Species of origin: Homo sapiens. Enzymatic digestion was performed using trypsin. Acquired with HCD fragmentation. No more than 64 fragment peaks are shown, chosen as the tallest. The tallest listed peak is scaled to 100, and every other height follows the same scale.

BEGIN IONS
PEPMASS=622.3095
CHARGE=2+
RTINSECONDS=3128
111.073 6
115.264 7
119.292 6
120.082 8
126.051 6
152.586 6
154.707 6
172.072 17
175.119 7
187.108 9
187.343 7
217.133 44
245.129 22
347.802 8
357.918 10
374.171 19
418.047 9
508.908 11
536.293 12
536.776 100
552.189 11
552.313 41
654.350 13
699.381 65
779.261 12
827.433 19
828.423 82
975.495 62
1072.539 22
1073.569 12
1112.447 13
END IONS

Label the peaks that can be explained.
175.119: y1 +R, 552.313: y4 +YLT, 699.381: y5 +F, 828.423: y6 +Q(deam), 975.495: y7 +F, 1072.539: y8 +P, 536.776: y8++, 172.072: b2 +GN, 217.133: internal PF-CO, 245.129: internal PF, 374.171: internal PFQ(deam), 120.082: immonium F

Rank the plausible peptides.
- GNPFQ(deam)FYLTR (confidence 99%)

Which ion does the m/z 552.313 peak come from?
The peak at m/z 552.313 is y4: the last 4 residues (YLTR), charge 1+.

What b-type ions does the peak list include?
b2.